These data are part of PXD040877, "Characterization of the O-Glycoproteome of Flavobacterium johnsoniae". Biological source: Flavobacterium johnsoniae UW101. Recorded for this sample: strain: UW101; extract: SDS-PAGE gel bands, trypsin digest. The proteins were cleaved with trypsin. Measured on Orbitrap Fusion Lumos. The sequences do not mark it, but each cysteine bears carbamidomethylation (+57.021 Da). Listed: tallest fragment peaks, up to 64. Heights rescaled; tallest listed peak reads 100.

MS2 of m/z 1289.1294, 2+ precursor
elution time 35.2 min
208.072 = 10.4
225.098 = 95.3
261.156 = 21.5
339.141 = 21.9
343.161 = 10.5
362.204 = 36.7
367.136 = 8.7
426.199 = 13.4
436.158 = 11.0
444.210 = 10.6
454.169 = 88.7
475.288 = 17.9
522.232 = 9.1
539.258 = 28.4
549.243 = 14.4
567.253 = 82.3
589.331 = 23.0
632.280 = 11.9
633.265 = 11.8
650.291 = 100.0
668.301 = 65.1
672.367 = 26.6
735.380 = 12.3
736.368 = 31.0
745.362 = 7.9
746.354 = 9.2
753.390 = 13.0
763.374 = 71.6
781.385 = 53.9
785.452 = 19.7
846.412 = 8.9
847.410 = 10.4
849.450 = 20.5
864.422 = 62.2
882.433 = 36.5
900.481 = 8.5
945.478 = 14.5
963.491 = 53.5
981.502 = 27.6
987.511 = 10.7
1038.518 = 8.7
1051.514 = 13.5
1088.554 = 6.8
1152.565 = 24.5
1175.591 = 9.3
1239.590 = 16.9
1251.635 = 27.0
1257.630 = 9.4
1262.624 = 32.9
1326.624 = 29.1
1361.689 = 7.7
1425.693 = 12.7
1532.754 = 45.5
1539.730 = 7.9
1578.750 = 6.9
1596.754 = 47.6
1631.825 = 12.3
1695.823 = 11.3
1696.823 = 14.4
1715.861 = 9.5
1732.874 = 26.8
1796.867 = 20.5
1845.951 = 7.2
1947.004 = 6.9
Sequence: SHNDLTITVGNVSSTSDIM[Oxidation]NLTNK
ID confidence: 99%
Modifications: oxidation on M19; Theoretical neutral mass: 2576.2388 Da; Matched intensity: 91%; Backbone bonds with an ion: 20 of 23; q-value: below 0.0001; Neutral mass: 2576.244 Da
Interpreted peaks: b2 at 225.098, y2 at 261.156, b3 at 339.141, int. NDL at 343.161, y3 at 362.204, int. HND at 367.136, b4-H2O at 436.158, int. NDLT at 444.210, b4 at 454.169, y4 at 475.288, a5 at 539.258, b5-H2O at 549.243, b5 at 567.253, y5 at 589.331, b6-H2O at 650.291, b6 at 668.301, y6-CH4SO at 672.367, y6 at 736.368, a7 at 753.390, b7-H2O at 763.374, b7 at 781.385, y7-CH4SO at 785.452, y7 at 849.450, b8-H2O at 864.422, b8 at 882.433, y8-CH4SO at 900.481, b9-H2O at 963.491, b9 at 981.502, y9-CH4SO at 987.511, b10 at 1038.518, y9 at 1051.514, y10-CH4SO at 1088.554, b11 at 1152.565, y11-CH4SO at 1175.591, y11 at 1239.590, b12 at 1251.635, y12-CH4SO at 1262.624, y12 at 1326.624, y13-CH4SO at 1361.689, b14 at 1425.693, y15-CH4SO at 1532.754, y14 at 1539.730, y15-H2O at 1578.750, y15 at 1596.754, y16-CH4SO at 1631.825, y16 at 1695.823, y16 M+1 at 1696.823, y17-CH4SO at 1732.874, y17 at 1796.867, y18-CH4SO at 1845.951, y19-CH4SO at 1947.004